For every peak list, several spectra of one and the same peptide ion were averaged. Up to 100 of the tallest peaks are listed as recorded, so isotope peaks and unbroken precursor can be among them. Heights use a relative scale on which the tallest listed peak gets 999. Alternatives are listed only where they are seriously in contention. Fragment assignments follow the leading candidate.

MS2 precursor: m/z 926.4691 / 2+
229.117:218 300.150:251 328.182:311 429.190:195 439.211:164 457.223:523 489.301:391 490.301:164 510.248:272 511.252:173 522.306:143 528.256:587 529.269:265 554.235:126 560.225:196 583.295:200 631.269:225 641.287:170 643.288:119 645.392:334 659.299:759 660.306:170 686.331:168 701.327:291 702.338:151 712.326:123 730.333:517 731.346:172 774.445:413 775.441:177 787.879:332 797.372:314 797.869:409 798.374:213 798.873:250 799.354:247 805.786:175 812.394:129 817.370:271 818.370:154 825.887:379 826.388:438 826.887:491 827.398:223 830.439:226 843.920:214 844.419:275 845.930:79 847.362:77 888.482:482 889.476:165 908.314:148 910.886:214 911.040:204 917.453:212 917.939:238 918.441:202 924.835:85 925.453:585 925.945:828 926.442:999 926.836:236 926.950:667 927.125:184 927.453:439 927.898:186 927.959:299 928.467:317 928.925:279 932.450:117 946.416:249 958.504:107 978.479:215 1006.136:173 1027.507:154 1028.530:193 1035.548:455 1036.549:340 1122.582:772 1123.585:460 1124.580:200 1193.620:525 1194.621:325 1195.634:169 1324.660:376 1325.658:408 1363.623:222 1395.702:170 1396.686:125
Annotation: b2 = 229.117, int(VEA) = 300.150, b3 = 328.182, b4-H2O = 439.211, b4 = 457.223, y4 = 489.301, y4 isotope = 490.301, b5-H2O = 510.248, b5-H2O isotope = 511.252, b5 = 528.256, b5 isotope = 529.269, b6-H2O = 641.287, y5 = 645.392, b6 = 659.299, b6 isotope = 660.306, a7 = 702.338, b7-H2O = 712.326, b7 = 730.333, b7 isotope = 731.346, y6 = 774.445, y6 isotope = 775.441, b8-H2O = 799.354, y14^2+ = 812.394, b8 = 817.370, b8 isotope = 818.370, b15^2+ = 843.920, b15^2+ isotope = 844.419, y7 = 888.482, y7 isotope = 889.476, prec-H2O^2+ = 917.453, prec-NH3^2+ = 917.939, prec-NH3^2+ isotope = 918.441, b9-H2O = 946.416, y8 = 1035.548, y8 isotope = 1036.549, y9 = 1122.582, y9 isotope = 1123.585, y9 2nd isotope = 1124.580, y10 = 1193.620, y10 isotope = 1194.621, y10 2nd isotope = 1195.634, y11 = 1324.660, y11 isotope = 1325.658, b12 = 1363.623, y12 = 1395.702, y12 isotope = 1396.686
Interpretation: EVVEAMASFNERPIIF
Estimated confidence: firm, 99%
Formula: C84H130N20O25S
Monoisotopic mass: 1850.9237 Da
Cleavages seen: 12 of 15
Residues the ladder does not order: E1-V2, P13-I15

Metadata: Organism: Zea mays. The method of fragmentation was CID.